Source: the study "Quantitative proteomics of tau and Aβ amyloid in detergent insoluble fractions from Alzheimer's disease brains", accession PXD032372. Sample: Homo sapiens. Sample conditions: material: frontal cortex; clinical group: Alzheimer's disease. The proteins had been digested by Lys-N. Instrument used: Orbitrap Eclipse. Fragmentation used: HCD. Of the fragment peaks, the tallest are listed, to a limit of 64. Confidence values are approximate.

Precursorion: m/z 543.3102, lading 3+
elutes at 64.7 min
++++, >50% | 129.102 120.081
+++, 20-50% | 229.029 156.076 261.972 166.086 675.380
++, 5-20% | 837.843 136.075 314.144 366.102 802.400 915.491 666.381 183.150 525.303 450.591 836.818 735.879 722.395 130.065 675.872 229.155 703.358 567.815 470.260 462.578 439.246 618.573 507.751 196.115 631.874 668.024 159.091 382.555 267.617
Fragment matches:
166.086 → y1
915.491 → y8
675.380 → b13²⁺
120.081 → b3-H2O²⁺
470.260 → int. NLLE
Rank 1: KAGTKNLLEIHGSLF [fairly high, 90%]
Theoretical neutral mass: 1626.9093 Da
Precursor error: -0.3 ppm
Share of listed intensity explained: 24%
Bonds covered: 3 of 14
Protein match: NAD-dependent protein deacylase sirtuin-5, mitochondrial (SIRT5, Q9NXA8)
Position in protein: 148-162
Protein's organism: Homo sapiens